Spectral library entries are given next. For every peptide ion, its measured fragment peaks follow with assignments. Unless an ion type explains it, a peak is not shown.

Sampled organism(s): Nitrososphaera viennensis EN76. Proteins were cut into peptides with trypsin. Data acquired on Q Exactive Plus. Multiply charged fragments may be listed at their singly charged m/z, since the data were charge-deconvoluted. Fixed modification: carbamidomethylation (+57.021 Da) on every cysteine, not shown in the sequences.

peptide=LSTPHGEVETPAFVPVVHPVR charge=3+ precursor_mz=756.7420
158.093 2 [y1-NH3];
169.097 4 [internal-PA];
169.134 4 [internal-VP-CO];
175.119 2 [y1];
197.128 3 [internal-VP];
316.166 4 [internal-PAF];
371.239 6 [y3];
508.299 6 [y4];
607.368 6 [y5];
803.489 100 [y7];
821.418 1 [b8];
902.555 5 [y8];
950.458 4 [b9];
1033.499 5 [b10-H2O];
1051.508 11 [b10];
1219.592 16 [b12];
1366.663 9 [b13]
Est. probability: 0.99

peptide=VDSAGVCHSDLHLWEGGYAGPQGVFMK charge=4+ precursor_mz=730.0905
215.103 12 [b2];
226.119 12 [internal-PQ];
260.142 2 [y2-H2O];
278.153 12 [y2];
283.140 10 [internal-GPQ];
300.170 2 [internal-LW];
302.135 2 [b3];
304.165 6 [internal-GVF];
316.130 2 [internal-WE];
331.126 4 [internal-DSAG];
382.206 5 [internal-PQGV];
395.201 5 [y7-NH3²⁺];
425.222 21 [y3];
524.290 3 [y4];
529.274 3 [internal-PQGVF];
581.312 43 [y5];
692.347 17 [y6-NH3];
709.369 23 [y6];
789.367 4 [b14²⁺];
806.423 100 [y7];
863.445 66 [y8];
934.485 17 [y9];
1027.945 3 [b19²⁺];
1028.421 12 [b10];
1141.491 4 [b11];
1211.581 5 [y12];
1278.554 27 [b12];
1391.634 30 [b13];
1526.694 6 [y14];
1706.750 17 [b15];
1763.778 6 [b16];
1802.802 8 [b17-H2O];
1820.801 76 [b17];
1955.867 29 [a18];
1983.873 18 [b18];
2111.920 14 [b20]
Est. probability: 0.99

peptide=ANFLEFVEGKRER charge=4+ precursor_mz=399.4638
120.081 100 [immonium F];
169.061 4 [b2-NH3];
175.120 5 [y1];
186.088 17 [b2];
323.193 6 [y5²⁺];
333.156 6 [b3];
566.294 3 [y9-H2O²⁺];
631.845 4 [y10²⁺];
774.422 18 [y6];
873.488 26 [y7];
1020.561 16 [y8];
1149.604 27 [y9]
Est. probability: 0.99